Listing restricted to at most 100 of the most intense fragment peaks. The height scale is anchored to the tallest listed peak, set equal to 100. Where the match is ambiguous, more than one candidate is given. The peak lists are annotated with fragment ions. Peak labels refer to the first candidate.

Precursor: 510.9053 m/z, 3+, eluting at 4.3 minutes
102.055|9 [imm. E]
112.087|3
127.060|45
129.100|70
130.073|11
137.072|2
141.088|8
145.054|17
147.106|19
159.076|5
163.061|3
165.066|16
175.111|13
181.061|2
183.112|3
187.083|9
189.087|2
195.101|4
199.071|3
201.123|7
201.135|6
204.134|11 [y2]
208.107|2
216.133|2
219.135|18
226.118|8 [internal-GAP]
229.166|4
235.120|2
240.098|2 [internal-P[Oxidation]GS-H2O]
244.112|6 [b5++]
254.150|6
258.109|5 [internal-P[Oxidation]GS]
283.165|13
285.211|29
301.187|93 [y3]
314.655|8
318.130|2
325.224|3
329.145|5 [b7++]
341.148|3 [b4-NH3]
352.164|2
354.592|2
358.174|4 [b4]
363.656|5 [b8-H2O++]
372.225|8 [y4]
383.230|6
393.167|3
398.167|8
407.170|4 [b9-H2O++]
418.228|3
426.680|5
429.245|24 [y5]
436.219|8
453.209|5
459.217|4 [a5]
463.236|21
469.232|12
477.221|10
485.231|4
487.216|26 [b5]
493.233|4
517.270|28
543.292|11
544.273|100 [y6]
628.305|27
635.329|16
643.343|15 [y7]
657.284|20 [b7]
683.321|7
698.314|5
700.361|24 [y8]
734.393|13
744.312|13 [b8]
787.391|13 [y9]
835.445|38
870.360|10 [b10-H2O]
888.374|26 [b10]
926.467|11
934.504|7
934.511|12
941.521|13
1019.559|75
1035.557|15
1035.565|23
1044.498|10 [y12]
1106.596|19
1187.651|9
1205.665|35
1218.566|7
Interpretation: GDKGEP[Oxidation]GSSGVDGAPGK, 0.75

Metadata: Protein digestion was performed with trypsin.